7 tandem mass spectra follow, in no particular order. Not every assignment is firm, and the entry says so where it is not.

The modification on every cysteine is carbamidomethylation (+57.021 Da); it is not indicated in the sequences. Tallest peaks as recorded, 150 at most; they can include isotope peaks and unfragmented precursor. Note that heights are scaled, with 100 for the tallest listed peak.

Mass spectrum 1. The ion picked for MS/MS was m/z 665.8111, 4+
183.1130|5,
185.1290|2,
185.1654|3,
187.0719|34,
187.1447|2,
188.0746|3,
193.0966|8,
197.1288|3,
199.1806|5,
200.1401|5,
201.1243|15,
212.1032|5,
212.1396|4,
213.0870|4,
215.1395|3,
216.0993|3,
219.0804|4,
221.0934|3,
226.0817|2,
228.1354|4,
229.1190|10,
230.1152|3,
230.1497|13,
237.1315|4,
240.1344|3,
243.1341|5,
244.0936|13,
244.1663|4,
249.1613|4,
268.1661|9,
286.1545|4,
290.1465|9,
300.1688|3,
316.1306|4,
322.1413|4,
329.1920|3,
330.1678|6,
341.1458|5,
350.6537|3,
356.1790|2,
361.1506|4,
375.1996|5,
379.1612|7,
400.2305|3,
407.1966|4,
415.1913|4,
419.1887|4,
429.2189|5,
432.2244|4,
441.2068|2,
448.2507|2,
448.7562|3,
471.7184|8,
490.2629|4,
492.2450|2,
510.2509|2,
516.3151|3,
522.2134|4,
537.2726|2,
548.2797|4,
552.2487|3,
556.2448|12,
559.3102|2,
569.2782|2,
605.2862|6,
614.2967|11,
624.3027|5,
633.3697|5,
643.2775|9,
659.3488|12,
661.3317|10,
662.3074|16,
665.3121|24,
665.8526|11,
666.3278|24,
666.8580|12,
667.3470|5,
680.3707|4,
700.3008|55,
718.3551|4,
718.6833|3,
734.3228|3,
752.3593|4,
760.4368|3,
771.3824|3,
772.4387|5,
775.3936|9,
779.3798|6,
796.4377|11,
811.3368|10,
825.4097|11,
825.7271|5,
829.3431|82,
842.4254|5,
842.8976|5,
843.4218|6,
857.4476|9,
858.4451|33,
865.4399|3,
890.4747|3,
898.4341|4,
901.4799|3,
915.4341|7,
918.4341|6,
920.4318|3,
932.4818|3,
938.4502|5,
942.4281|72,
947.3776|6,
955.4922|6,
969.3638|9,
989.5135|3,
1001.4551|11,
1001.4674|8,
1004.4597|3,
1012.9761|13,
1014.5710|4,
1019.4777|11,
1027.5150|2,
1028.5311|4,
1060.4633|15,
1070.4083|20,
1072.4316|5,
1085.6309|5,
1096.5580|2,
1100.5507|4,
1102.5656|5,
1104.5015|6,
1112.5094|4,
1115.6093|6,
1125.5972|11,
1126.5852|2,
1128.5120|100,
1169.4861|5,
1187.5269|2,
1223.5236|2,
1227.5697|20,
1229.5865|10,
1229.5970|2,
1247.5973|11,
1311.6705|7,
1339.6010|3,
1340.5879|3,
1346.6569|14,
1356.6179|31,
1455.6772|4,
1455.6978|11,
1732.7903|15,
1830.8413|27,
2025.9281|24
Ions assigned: 290.1465 is y2, 419.1887 is y3, 556.2448 is y4, 643.2775 is y5, 322.1413 is y5 2+, 700.3008 is y6, 350.6537 is y6 2+, 829.3431 is y7, 942.4281 is y8, 471.7184 is y8 2+, 1128.5120 is y9, 1227.5697 is y10, 614.2967 is y10 2+, 1356.6179 is y11, 1455.6772 is y12, 842.8976 is y15 2+, 605.2862 is y16 3+, 1012.9761 is y18 2+, 718.3551 is y19 3+, 187.0719 is b2, 244.0936 is b3, 1104.5015 is b11, 811.3368 is y7-H2O, 1339.6010 is y11-NH3, 898.4341 is y16-H2O 2+, 1004.4597 is y18-NH3 2+, 226.0817 is b3-H2O, 415.1913 is b8-H2O 2+, 1187.5269 is b12-H2O, 1112.5094 is b21-H2O 2+, 216.0993 is a3, 183.1130 is int TV-H2O, 193.0966 is int GY-CO, 201.1243 is int TV, 212.1032 is int PN, 212.1396 is int TK-H2O, 215.1395 is int LE-CO, 221.0934 is int GY, 229.1190 is int VE, 230.1152 is int GAT, 230.1497 is int TK, 243.1341 is int LE, 286.1545 is int VW, 300.1688 is int WL, 330.1678 is int TVE, 341.1458 is int PNE, 490.2629 is int YTKP, 188.0746 is b2 isotope, 718.6833 is y19 3+ isotope
Peptide candidates: {"GEGYTKPNEGATVEVWLEGSHEDR": 0.99}
Calculated mass: 2659.2150 Da | Precursor mass error: +0.1 ppm | Share of listed intensity explained: 49% | From protein: peptidylprolyl isomerase (fkbp4, F8W2D1)

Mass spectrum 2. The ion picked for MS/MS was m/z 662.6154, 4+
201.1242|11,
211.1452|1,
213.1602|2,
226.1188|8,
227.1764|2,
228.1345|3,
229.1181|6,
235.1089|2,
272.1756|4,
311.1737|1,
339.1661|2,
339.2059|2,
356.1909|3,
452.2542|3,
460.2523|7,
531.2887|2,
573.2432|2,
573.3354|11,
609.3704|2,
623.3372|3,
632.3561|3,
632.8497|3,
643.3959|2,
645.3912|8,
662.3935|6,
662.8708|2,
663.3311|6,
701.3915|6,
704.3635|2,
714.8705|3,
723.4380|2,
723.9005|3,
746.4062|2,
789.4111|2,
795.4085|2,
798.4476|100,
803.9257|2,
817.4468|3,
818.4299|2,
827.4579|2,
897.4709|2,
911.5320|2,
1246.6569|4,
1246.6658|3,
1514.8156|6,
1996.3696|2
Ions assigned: 272.1756 is y2, 460.2523 is y4, 573.3354 is y5, 701.3915 is y6, 798.4476 is y7, 911.5320 is y8, 356.1909 is b4, 632.3561 is b12 2+, 339.1661 is b4-NH3, 452.2542 is b5-NH3, 1246.6569 is b12-NH3, 623.3372 is b12-H2O 2+, 723.9005 is b14-NH3 2+, 201.1242 is int SI, 211.1452 is int LP, 213.1602 is int LV, 226.1188 is int PQ, 227.1764 is int LL, 228.1345 is int GGL, 339.2059 is int LPQ
Peptide candidates: {"QGGLLVNFHPSILSCLLPQLTSPR": 0.90}
Calculated mass: 2646.4316 Da | Precursor mass error: +0.3 ppm | Share of listed intensity explained: 71% | From protein: Cullin-associated NEDD8-dissociated protein 1 (cand1, Q802V5)

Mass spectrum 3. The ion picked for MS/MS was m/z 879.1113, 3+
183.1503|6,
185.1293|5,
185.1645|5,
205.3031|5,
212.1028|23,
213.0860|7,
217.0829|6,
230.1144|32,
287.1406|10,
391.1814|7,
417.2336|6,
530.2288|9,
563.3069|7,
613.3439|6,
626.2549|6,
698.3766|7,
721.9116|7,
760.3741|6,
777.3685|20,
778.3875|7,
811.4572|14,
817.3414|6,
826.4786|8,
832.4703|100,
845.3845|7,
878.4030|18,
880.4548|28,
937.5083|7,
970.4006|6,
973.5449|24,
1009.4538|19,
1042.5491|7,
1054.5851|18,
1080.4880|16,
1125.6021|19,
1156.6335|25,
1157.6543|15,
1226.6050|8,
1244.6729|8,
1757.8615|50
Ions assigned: 391.1814 is y3, 777.3685 is y7, 698.3766 is b7, 811.4572 is b8, 1054.5851 is b11, 1125.6021 is b12, 937.5083 is b10-H2O
Peptide candidates: {"SPISEALISGVAVVSEAM(ox)TGETVEDK": 0.60}

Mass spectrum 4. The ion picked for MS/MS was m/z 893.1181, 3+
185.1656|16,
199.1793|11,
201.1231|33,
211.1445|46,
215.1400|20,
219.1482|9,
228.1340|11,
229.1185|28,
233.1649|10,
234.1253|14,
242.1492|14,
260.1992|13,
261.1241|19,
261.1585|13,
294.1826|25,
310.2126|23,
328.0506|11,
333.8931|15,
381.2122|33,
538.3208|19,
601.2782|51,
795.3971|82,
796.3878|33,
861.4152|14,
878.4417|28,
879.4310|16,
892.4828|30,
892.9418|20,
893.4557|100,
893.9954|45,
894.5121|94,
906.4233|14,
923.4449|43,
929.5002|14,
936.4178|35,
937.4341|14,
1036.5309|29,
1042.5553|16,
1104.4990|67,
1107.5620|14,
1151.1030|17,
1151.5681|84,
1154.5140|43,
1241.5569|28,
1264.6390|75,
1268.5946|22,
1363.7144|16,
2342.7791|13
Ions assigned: 294.1826 is y2, 381.2122 is y3, 795.3971 is y7, 923.4449 is y8, 1036.5309 is y9, 1151.5681 is y10, 1264.6390 is y11, 1363.7144 is y12, 215.1400 is b2, 936.4178 is b8, 1104.4990 is b10, 906.4233 is y8-NH3, 310.2126 is b3-H2O, 201.1231 is int LD-CO, 211.1445 is int PL, 229.1185 is int LD, 242.1492 is int LQ, 538.3208 is int PLVLD
Peptide candidates: {"LTLM(ox)CETAPAPLVLDLQGDLESFK": 0.90}
Calculated mass: 2676.3390 Da | Precursor mass error: -2.5 ppm | Share of listed intensity explained: 48% | From protein: Rho GDP-dissociation inhibitor 1 (arhgdia, Q802W6)

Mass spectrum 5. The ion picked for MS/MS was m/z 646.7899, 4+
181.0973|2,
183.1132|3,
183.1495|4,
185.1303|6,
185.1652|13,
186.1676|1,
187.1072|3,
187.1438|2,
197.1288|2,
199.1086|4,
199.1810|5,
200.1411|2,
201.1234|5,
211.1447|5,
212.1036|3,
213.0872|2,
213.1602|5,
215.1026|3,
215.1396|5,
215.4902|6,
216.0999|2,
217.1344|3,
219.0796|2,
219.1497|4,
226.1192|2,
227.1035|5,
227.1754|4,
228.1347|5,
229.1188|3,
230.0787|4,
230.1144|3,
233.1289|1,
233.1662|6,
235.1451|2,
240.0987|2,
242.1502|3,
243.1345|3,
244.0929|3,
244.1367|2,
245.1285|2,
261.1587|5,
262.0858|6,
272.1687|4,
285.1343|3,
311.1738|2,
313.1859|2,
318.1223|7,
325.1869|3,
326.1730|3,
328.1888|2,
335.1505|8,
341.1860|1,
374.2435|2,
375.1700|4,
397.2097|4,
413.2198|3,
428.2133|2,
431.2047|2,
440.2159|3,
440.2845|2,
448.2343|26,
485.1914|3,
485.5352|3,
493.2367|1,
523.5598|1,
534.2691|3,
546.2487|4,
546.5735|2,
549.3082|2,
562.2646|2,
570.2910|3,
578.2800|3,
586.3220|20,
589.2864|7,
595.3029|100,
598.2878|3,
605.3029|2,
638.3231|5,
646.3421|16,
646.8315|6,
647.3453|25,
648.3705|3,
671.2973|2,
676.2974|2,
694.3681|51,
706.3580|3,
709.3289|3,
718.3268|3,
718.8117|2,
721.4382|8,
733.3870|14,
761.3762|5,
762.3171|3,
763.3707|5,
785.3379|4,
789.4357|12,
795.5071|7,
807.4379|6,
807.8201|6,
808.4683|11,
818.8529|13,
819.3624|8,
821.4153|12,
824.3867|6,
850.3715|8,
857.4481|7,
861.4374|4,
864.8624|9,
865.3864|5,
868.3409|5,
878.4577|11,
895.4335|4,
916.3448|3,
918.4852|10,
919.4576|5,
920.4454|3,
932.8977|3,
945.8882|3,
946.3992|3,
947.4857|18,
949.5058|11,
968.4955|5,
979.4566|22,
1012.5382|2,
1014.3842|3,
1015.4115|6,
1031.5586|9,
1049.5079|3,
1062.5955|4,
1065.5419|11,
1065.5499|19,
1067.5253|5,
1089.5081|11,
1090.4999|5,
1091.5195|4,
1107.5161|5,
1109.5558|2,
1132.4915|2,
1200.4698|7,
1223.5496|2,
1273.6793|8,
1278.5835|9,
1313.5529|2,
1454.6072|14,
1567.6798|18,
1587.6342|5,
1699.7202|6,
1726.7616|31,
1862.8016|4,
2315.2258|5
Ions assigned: 335.1505 is y2, 448.2343 is y3, 595.3029 is y4, 694.3681 is y5, 1132.4915 is y8, 211.1447 is b2, 1223.5496 is b10, 1567.6798 is b13, 945.8882 is b15 2+, 318.1223 is y2-NH3, 431.2047 is y3-NH3, 578.2800 is y4-NH3, 718.3268 is b12-NH3 2+, 183.1495 is a2, 485.1914 is int PEEE
Peptide candidates: {"LPEEEFGHFHTQDCYVFLCR": 0.90}
Calculated mass: 2583.1311 Da | Precursor mass error: -0.2 ppm | Share of listed intensity explained: 24% | From protein: Protein flightless-1 homolog (flii, F8WK50)

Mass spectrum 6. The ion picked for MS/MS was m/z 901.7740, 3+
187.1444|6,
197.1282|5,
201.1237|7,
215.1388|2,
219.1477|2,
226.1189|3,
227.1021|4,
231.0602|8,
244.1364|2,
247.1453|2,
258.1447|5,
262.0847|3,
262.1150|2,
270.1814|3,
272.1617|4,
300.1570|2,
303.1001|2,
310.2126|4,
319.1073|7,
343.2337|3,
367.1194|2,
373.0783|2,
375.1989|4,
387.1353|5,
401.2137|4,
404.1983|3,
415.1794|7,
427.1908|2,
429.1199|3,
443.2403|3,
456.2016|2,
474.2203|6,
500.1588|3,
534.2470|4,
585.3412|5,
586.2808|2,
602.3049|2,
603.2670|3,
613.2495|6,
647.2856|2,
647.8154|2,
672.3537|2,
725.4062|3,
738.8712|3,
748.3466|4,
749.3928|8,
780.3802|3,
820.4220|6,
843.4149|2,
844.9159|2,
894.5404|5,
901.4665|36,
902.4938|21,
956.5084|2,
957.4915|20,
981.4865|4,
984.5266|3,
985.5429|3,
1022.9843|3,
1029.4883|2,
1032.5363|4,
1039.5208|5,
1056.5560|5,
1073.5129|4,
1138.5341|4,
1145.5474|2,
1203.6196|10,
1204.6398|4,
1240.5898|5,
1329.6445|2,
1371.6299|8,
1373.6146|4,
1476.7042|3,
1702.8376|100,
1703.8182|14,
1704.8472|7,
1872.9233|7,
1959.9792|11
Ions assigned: 375.1989 is y4, 749.3928 is y8, 820.4220 is y9, 957.4915 is y10, 1056.5560 is y11, 1203.6196 is y12, 602.3049 is y12 2+, 738.8712 is y14 2+, 1702.8376 is y16, 1872.9233 is y18, 1959.9792 is y19, 231.0602 is b2, 415.1794 is b4, 1039.5208 is y11-NH3, 843.4149 is y16-NH3 2+, 613.2495 is b6-H2O, 201.1237 is int LS, 219.1477 is int FV-CO, 227.1021 is int PE, 247.1453 is int FV, 258.1447 is int LSG, 272.1617 is int ALS, 300.1570 is int DAL, 647.2856 is int PECIF
Peptide candidates: {"DDALSELSGIPECIFVHAGGFIGGNK": 0.90}
Calculated mass: 2702.3010 Da | Precursor mass error: -0.3 ppm | Share of listed intensity explained: 48% | From protein: Myg1 exonuclease (myg1, A0A140LG01)

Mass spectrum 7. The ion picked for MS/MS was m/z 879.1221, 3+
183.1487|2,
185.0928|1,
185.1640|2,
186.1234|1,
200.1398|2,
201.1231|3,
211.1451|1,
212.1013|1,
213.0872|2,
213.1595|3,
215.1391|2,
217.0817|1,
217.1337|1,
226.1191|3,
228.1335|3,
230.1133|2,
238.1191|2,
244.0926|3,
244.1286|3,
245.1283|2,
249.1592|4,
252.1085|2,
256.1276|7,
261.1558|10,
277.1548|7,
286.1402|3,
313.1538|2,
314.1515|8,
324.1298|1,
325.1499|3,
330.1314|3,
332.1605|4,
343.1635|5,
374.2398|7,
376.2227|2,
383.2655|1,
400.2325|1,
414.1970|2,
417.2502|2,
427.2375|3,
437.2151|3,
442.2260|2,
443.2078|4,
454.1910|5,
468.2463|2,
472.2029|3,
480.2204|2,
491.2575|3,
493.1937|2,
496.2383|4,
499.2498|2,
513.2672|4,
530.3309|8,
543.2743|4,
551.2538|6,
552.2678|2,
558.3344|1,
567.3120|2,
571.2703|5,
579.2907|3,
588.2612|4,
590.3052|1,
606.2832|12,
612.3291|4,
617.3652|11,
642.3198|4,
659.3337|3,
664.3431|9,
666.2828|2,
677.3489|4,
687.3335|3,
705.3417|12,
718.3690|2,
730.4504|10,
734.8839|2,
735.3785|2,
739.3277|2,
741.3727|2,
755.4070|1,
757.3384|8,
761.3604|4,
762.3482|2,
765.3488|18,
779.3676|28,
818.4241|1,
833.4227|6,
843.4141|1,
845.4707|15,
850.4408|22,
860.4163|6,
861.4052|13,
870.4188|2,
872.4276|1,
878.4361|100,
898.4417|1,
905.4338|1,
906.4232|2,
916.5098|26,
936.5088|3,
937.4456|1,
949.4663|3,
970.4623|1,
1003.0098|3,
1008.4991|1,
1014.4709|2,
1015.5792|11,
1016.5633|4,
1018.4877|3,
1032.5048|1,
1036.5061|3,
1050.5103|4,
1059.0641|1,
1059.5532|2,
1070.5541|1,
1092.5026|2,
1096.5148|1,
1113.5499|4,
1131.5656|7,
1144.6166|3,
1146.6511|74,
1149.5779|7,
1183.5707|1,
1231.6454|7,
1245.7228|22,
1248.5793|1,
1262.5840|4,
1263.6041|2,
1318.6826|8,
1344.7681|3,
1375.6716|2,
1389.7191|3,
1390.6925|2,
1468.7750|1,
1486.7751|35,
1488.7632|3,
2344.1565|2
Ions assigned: 261.1558 is y2, 374.2398 is y3, 530.3309 is y5, 617.3652 is y6, 730.4504 is y7, 845.4707 is y8, 916.5098 is y9, 1015.5792 is y10, 1144.6166 is y11, 1231.6454 is y12, 1318.6826 is y13, 1389.7191 is y14, 1486.7751 is y15, 277.1548 is b2, 376.2227 is b3, 491.2575 is b4, 606.2832 is b5, 705.3417 is b6, 949.4663 is b8, 1036.5061 is b9, 1149.5779 is b10, 244.1286 is y2-NH3, 1468.7750 is y15-H2O, 734.8839 is y15-H2O 2+, 588.2612 is b5-H2O, 687.3335 is b6-H2O, 1018.4877 is b9-H2O, 1131.5656 is b10-H2O, 249.1592 is a2, 677.3489 is a6, 1008.4991 is a9, 238.1191 is int PAS-H2O, 256.1276 is int PAS, 286.1402 is int VAD, 314.1515 is int PFS-H2O, 330.1314 is int VDD, 332.1605 is int PFS, 343.1635 is int PASS, 472.2029 is int PASSE, 571.2703 is int PASSEV
Peptide candidates: {"YLVDDVPFSIPASSEVADLSGVINK": 0.99}
Calculated mass: 2634.3429 Da | Precursor mass error: +0.6 ppm | Share of listed intensity explained: 36% | From protein: Ribosome biogenesis protein wdr12 (wdr12, Q6NX08)

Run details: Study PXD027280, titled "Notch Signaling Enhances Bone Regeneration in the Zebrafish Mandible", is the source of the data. The material is from Danio rerio. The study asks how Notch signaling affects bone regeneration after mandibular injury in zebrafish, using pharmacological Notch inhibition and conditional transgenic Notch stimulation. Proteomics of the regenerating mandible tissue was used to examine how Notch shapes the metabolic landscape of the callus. The enzyme used for digestion was trypsin. Spectra were acquired on Q Exactive HF. Fragment peaks have been charge-reduced to 1+ wherever their charge could be determined.